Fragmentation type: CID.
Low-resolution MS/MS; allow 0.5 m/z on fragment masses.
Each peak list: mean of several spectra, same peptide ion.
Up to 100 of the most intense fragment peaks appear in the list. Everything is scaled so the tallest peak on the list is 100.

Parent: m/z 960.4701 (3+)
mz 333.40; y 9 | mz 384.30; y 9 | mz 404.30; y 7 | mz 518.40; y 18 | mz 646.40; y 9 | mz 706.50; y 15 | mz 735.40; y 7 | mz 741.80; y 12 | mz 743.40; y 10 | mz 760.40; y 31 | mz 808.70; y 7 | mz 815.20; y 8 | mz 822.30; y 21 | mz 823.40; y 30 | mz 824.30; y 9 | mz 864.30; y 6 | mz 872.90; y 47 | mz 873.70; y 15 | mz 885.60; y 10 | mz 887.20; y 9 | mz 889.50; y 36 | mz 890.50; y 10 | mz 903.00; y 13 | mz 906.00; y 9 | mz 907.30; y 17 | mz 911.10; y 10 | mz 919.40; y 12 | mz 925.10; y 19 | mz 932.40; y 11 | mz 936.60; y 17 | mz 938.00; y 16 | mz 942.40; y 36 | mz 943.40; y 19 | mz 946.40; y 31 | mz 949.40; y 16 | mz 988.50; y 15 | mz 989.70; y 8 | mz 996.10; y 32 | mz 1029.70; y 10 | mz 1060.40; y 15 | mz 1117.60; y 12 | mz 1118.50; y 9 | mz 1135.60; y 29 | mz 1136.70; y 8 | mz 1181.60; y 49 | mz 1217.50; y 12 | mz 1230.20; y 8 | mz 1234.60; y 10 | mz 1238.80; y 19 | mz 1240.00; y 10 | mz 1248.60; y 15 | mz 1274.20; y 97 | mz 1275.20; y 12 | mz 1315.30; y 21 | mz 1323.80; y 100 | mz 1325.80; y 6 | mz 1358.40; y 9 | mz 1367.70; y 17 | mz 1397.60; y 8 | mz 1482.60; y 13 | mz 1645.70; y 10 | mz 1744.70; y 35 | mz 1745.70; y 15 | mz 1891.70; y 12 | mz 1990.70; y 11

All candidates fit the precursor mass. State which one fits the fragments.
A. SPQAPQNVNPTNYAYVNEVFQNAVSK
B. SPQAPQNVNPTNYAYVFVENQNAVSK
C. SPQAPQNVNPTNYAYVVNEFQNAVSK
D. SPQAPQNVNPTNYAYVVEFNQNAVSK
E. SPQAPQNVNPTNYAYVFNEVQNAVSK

Option B: SPQAPQNVNPTNYAYVFVENQNAVSK. The number of matched b and y ions is 17 for A, 21 for B, 17 for C, 19 for D and 19 for E.

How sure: 0.99
Ion assignments: 333.40 (y3+); 384.30 (b4+); 404.30 (y4+); 518.40 (y5+); 646.40 (y6+); 706.50 (b13++); 741.80 (b14++); 743.40 (y7-NH3+); 760.40 (y7+); 815.20 (b15-NH3++); 822.30 (b8+); 823.40 (b15++); 872.90 (b16++); 889.50 (y8+); 890.50 (y8+ M+1); 919.40 (b9-NH3+); 936.60 (b9+); 946.40 (b17++); 988.50 (y9+); 996.10 (b18++); 1029.70 (y18++); 1060.40 (b19++); 1135.60 (y10+); 1136.70 (y10+ M+1); 1181.60 (b21++); 1234.60 (y11+); 1238.80 (b22++); 1248.60 (b12+ or y22++); 1274.20 (b23++); 1323.80 (b24++); 1358.40 (b25-H2O++); 1397.60 (y12+); 1482.60 (b14+); 1645.70 (b15+); 1744.70 (b16+); 1745.70 (b16+ M+1); 1891.70 (b17+)